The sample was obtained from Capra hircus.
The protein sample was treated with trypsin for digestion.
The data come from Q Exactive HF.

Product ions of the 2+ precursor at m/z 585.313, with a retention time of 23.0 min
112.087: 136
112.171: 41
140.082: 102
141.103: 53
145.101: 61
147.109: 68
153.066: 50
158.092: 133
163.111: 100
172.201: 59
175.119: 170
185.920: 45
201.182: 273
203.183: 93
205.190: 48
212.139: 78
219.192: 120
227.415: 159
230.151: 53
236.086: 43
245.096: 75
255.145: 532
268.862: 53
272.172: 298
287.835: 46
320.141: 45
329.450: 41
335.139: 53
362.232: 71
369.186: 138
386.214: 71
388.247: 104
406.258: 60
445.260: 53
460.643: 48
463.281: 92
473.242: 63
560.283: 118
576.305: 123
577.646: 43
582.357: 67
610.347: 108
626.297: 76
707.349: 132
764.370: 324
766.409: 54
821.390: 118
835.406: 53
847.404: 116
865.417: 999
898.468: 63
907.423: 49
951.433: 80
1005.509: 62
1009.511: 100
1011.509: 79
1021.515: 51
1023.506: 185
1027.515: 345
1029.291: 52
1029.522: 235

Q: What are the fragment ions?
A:
imm R-NH3 112.087
y1-NH3 158.092
y1 175.119
y2-NH3 255.145
y2 272.172
y3-NH3 369.186
y3 386.214
b1 406.258
b2 463.281
y4 473.242
y5 560.283
precursor-H2O^2 576.305
a3 582.357
b3 610.347
y6 707.349
y7 764.370
b5-H2O 766.409
b6 898.468

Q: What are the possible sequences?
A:
- [iTRAQ8plex]-TGFSSNPR, probability 99%